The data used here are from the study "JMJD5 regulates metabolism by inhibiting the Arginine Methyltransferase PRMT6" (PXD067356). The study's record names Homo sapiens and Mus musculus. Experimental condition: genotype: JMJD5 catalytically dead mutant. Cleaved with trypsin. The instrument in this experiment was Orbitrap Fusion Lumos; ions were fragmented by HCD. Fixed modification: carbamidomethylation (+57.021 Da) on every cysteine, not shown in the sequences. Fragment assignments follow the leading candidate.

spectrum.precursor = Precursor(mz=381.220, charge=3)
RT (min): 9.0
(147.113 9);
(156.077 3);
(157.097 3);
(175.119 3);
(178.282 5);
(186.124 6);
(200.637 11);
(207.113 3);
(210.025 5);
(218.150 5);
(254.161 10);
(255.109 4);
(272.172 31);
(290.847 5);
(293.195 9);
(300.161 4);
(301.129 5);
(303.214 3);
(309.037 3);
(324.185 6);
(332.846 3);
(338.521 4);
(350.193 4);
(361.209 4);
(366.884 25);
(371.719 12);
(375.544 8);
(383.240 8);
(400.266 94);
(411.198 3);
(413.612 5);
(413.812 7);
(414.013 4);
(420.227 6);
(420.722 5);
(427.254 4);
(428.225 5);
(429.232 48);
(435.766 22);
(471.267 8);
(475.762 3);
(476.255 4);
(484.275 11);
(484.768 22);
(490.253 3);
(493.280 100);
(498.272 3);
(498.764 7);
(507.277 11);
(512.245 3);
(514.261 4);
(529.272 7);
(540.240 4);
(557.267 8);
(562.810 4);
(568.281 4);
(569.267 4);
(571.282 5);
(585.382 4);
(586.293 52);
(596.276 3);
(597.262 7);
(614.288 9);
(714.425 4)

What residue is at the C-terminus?
That is lysine (K).

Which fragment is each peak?
y1 (147.113), b1 (157.097), internal GK (186.124), y3^2 (200.637), internal PR (254.161), y7^3 (290.847), y5^2 (293.195), y2 (303.214), precursor-NH3^3 (375.544), y3-NH3 (383.240), y3 (400.266), b3-NH3 (411.198), y7-NH3^2 (427.254), b3 (428.225), y7^2 (435.766), internal REGK (471.267), y8-H2O^2 (484.275), y8-NH3^2 (484.768), y8^2 (493.280), b8^2 (498.272), a4 (529.272), b4-NH3 (540.240), b4 (557.267), y5 (585.382), a5 (586.293), b5-H2O (596.276), b5-NH3 (597.262), b5 (614.288), y6 (714.425)

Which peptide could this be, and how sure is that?
(+43.01)-IDREGKPRK [strong]